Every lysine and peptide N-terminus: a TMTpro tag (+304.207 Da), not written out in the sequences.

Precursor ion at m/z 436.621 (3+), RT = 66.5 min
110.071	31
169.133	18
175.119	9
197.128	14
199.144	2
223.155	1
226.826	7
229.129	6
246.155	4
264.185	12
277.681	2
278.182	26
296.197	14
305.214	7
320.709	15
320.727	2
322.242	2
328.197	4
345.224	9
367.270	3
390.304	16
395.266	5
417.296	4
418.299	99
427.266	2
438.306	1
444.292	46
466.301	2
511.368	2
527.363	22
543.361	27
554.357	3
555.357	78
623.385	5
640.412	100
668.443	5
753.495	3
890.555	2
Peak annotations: y1 +R = 175.119, y2 +A = 246.155, y3 +V = 345.224, y4 +V = 444.292, y5 +V = 543.361, y6 +P = 640.412, y6++ = 320.709, y7 +I = 753.495, y8 +H = 890.555, b1 +L = 418.299, b2 +H = 555.357, b2++ = 278.182, b3 +I = 668.443, y2-NH3 = 229.129, y3-NH3 = 328.197, y4-NH3 = 427.266, y6-NH3 = 623.385, a1 = 390.304, a2 = 527.363, int PV-CO = 169.133, int PV = 197.128, int VV = 199.144, int PVV = 296.197, int PVVV = 395.266, int PVVVA = 466.301, immonium H = 110.071, whole tag = 305.214
Suggested sequence: LHIPVVVAR
How sure: 99%
Other candidates: n/a
Theoretical neutral mass: 1306.8410 Da | Intensity explained: 94% | Precursor neutral mass: 1306.841 Da | Residues the ladder does not order: none

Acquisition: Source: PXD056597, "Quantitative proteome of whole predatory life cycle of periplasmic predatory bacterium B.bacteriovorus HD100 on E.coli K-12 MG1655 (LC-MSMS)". Species sampled: Bdellovibrio bacteriovorus HD100. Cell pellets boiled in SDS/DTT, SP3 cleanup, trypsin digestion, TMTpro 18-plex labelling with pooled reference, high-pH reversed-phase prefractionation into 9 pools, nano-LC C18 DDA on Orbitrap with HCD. The sample: strain: HD100 and K-12 MG1655; material: cell pellet; genotype: wild type; medium: Ca/HEPES buffer. Enzyme: trypsin. Instrument for these spectra: Orbitrap Fusion Lumos.